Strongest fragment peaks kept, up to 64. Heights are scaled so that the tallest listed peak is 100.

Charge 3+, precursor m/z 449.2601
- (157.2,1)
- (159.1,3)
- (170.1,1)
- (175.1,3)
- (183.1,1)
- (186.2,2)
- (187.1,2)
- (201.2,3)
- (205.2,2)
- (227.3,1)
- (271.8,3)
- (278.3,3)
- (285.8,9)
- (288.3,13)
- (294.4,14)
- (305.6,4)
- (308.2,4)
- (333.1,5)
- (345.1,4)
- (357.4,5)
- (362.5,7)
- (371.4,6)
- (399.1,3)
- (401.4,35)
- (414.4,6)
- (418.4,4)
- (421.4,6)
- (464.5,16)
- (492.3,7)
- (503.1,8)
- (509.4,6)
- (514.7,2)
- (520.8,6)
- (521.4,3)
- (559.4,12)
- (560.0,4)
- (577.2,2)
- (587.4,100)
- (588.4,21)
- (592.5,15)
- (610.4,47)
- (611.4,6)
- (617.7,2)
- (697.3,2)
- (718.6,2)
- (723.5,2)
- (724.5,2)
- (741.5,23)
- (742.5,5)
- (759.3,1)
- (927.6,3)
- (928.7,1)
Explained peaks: y1+ = 175.1; b1+ = 187.1; y3++ = 201.2; y2+ = 288.3; y4++ = 294.4; b3+ = 399.1; y3+ = 401.4; b7-H2O++ = 464.5; b4-H2O+ = 509.4; y4+ = 587.4; y4+ isotope = 588.4; b5-H2O+ = 610.4; b5-H2O+ isotope = 611.4; y5+ = 718.6; b6-H2O+ = 741.5; b6-H2O+ isotope = 742.5; b7-H2O+ = 927.6; b7-H2O+ isotope = 928.7
Call: [+57.0215]-EVLKTMWLLR (0.55); EVLK[+57.0215]TMWLLR (0.10); E[+57.0215]VLKTMWLLR (0.05); something else (0.30)
Measured neutral mass: 1344.758 Da

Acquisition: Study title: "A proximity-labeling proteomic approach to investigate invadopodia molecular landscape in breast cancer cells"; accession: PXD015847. The sample was sourced from Homo sapiens. Sample conditions: strain: MDA-MB-231; material: cells; extract: avidin pulldown of biotinylated proteins. The proteins underwent trypsin digestion. Source instrument: LTQ Orbitrap Velos. Fragments were measured at unit resolution, so match them within 0.5 m/z.